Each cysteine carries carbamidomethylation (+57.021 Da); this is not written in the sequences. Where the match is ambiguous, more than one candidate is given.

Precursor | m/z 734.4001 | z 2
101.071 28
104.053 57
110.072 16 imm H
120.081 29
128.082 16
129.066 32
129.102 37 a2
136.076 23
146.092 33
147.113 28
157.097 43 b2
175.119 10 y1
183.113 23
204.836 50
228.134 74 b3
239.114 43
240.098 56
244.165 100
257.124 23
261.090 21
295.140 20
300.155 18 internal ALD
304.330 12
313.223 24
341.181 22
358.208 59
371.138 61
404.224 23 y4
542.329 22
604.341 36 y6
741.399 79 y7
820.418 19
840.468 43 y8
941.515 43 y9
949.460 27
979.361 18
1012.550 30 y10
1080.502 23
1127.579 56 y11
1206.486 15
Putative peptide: VGALDATVHTVTAGR
Confidence: very strong, 99%
Molecular formula: C62H106N20O21; Monoisotopic mass: 1466.7841 Da; Measured neutral mass: 1466.786 Da
Likely co-fragmented peptide: QQMMEDYAINPK, 2+, precursor 734.34. Ions: y1 147.113, y2 244.165, b2 257.124, y3 358.208, y5 542.329, y7 820.418, y8 949.460, y9 1080.502

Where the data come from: Peptides were generated by digestion with trypsin. Data were collected on Q Exactive.